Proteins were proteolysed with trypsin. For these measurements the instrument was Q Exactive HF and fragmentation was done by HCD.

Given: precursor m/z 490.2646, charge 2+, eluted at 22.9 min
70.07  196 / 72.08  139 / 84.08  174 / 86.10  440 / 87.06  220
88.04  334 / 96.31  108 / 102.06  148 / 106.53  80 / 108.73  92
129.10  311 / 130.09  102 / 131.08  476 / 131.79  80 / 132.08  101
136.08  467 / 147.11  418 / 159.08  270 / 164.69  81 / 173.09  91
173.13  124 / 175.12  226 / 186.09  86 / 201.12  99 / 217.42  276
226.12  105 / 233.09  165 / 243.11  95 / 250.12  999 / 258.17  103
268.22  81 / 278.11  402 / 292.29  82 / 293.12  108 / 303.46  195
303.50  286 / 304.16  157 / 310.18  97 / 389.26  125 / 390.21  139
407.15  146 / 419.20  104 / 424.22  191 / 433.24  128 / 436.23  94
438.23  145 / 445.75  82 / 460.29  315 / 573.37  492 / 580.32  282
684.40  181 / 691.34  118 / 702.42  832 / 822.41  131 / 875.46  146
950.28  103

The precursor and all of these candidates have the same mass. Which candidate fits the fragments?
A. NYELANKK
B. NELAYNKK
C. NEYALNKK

Best fit: A
Count of matched b and y ions: 8 for A, 3 for B and 5 for C.

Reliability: firm, 99%
Assigned peaks:
y_1	147.11
y_3	389.26
y_4	460.29
y_5	573.37
y_6	702.42
y_7 2+	433.24
b_2	278.11
b_3	407.15
y_1-H2O	129.10
y_1-NH3	130.09
y_6-H2O	684.40
a_1	87.06
a_2	250.12
int AN	186.09
int YE	293.12
immonium K-NH3	84.08
immonium L/I	86.10
immonium E	102.06
immonium Y	136.08